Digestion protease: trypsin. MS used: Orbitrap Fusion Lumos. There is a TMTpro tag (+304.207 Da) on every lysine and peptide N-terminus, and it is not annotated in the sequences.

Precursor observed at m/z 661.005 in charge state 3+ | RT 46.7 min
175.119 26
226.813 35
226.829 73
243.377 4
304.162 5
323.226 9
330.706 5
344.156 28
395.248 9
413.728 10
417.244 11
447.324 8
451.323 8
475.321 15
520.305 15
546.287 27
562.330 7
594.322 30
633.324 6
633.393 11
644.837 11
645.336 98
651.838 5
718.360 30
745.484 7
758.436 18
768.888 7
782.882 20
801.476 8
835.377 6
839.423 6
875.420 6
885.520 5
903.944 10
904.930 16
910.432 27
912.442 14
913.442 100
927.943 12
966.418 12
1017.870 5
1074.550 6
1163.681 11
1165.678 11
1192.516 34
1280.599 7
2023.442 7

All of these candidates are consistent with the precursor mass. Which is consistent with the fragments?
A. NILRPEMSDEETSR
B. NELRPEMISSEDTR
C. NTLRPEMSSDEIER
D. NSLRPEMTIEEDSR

NTLRPEMSSDEIER, labeled C.

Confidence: high, 99%
Assigned peaks:
1192.52 → y10
718.36 → b10++
546.29 → y4
175.12 → y1
782.88 → b11++
520.31 → b2
966.42 → y8
417.24 → y3
633.39 → b3
903.94 → b13++
395.25 → b4++
835.38 → y7
839.42 → b12++
651.84 → b9-H2O++
304.16 → y2